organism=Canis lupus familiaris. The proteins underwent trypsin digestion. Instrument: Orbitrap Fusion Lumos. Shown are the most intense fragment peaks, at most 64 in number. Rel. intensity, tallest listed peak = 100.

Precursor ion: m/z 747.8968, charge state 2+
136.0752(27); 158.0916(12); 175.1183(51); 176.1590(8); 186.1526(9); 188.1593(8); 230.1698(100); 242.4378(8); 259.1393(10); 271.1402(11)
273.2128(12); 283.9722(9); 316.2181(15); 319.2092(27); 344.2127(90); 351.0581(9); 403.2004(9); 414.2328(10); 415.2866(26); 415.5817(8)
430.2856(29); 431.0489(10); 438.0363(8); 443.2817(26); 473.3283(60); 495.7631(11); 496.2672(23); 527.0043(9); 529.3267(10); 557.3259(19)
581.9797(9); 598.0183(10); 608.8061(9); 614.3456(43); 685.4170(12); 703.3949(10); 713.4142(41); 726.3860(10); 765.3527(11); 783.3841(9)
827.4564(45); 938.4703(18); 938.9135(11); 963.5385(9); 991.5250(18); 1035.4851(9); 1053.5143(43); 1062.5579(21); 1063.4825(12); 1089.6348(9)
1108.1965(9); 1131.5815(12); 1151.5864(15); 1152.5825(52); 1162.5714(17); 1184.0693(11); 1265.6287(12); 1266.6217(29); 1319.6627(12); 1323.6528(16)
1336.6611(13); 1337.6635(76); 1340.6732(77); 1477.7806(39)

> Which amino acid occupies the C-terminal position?
Arginine (R).

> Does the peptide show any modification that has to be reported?
Yes. Modification list: a TMT 6/10/11-plex tag on the N-terminus.

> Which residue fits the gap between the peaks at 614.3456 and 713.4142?
The gap comes to 99.0686. The residue that fits is valine (V), residue mass 99.0684.

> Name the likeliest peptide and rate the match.
(+229.16)-NVNGVNYASATR (confident)

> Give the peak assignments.
136.0752 -> immonium Y, 158.0916 -> y1-NH3, 175.1183 -> y1, 230.1698 -> intact tag, 259.1393 -> y2-NH3, 271.1402 -> int. VNG, 316.2181 -> a1, 344.2127 -> b1, 415.2866 -> a2, 443.2817 -> b2, 529.3267 -> a3, 557.3259 -> b3, 614.3456 -> b4, 685.4170 -> a5, 713.4142 -> b5, 765.3527 -> y7-NH3, 827.4564 -> b6, 938.4703 -> y9, 1035.4851 -> y10-NH3, 1151.5864 -> y11

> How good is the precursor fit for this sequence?
m/z calculated: 747.8967. Resulting error: +0.1 ppm.

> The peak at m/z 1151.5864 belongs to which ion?
mz=1151.5864; ion=y11; description=the last 11 residues (VNGVNYASATR), charge 1+

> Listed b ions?
b1, b2, b3, b4, b5 and b6.